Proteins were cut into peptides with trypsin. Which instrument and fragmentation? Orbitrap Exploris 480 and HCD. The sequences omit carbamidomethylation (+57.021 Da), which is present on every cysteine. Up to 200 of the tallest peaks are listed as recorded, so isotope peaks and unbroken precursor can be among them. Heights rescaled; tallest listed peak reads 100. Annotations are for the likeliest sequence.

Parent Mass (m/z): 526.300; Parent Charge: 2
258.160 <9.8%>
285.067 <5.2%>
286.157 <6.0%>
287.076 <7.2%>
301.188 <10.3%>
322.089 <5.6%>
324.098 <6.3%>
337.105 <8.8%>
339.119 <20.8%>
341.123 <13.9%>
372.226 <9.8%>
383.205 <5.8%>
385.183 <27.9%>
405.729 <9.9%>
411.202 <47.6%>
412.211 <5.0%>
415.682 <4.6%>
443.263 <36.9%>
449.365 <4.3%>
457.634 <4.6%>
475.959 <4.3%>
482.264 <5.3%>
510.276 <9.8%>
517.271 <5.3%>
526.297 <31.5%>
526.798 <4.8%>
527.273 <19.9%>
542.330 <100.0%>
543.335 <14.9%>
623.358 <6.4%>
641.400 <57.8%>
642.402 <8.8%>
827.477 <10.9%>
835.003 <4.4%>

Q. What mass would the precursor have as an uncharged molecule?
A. Using (m/z − 1.00728) × 2, the mass is 1050.585 Da.

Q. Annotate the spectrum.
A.
258.160 internal WV-CO
286.157 internal WV
301.188 y3
372.226 y4
383.205 a3
405.729 y8-NH3 2+
411.202 b3
443.263 y5
510.276 b4
542.330 y6
543.335 y6 isotope
641.400 y7
642.402 y7 isotope
827.477 y8

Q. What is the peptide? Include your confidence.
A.
1. [Gln->pyro-Glu]-QLWVVAAGPK 99%

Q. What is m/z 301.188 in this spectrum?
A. The identity of the m/z 301.188 peak is y3: the last 3 residues (GPK), charge 1+.

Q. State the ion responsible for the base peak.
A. The m/z 542.330 peak is y6, meaning the last 6 residues (VAAGPK), charge 1+.

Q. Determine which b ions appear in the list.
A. b3 and b4.